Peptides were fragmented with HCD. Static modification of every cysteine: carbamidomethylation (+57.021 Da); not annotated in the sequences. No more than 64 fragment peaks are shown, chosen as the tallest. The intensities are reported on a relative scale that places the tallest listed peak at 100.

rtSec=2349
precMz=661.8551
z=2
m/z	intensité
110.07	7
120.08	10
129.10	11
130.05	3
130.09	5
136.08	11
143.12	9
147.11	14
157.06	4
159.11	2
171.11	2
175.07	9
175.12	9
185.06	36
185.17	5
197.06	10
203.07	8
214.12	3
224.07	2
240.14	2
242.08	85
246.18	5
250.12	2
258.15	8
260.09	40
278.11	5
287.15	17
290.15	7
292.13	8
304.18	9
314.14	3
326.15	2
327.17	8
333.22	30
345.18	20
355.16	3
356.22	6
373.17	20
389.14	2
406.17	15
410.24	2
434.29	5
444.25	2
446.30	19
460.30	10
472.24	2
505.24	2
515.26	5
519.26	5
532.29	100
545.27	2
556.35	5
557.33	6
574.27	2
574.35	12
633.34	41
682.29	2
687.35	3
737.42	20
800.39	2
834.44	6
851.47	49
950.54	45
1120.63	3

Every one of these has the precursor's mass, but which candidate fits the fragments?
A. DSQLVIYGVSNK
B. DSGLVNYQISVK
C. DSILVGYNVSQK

B, namely DSGLVNYQISVK.

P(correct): 0.99
Fragment assignments:
242.08  b3-H2O+
851.47  y7+
950.54  y8+
260.09  b3+
185.06  b2-H2O+
333.22  y3+
373.17  b4+
345.18  a4+
737.42  y6+
446.30  y4+
406.17  internal NYQ
147.11  y1+
574.35  y5+
136.08  imm. Y
129.10  y1-H2O+
143.12  internal GL-CO
175.07  a2+
203.07  b2+
258.15  internal SGL
292.13  internal YQ
557.33  y5-NH3+
834.44  y7-NH3+
519.26  internal NYQI
246.18  y2+
130.09  y1-NH3+
556.35  y5-H2O+
278.11  internal NY
1120.63  y10+
355.16  b4-H2O+
214.12  internal VN
240.14  internal SGL-H2O
472.24  b5+
505.24  internal VNYQ
250.12  internal NY-CO
171.11  internal GL
444.25  a5+